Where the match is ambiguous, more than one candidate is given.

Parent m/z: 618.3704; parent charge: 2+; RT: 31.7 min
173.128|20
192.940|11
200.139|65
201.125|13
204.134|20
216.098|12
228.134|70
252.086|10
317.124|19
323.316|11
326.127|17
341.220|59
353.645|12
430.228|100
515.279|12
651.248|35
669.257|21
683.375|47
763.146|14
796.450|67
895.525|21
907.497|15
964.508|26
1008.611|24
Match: NILVIGPVPGQ[Deamidated]K
P(correct): 0.85
Next best: other [0.15]
Modifications: deamidation on Q11
Formula: C57H98N14O16
Monoisotopic mass: 1234.7285 Da
Precursor mass error: -1.8 ppm
Intensity explained: 63%
Backbone bonds with an ion: 5 of 11
Precursor neutral mass: 1234.726 Da
Ions assigned: 430.228 (y4) | 228.134 (b2) | 796.450 (y8) | 200.139 (a2) | 341.220 (b3) | 683.375 (y7) | 1008.611 (y10) | 895.525 (y9)

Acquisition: Sampled organism(s): Nicotiana benthamiana. Agroinfiltrated leaves; biotin-labelled proteins enriched on streptavidin beads, or GFP-fusions immunoprecipitated with anti-GFP nanobody beads; on-bead or S-trap trypsin digestion; C18 nanoLC, Q Exactive Plus positive mode, top-10 DDA. Sample conditions: material: leaf; treatment: biotin labelling; extract: streptavidin enrichment of biotinylated proteins. Protein cleavage by trypsin. Fragment ions were generated by HCD.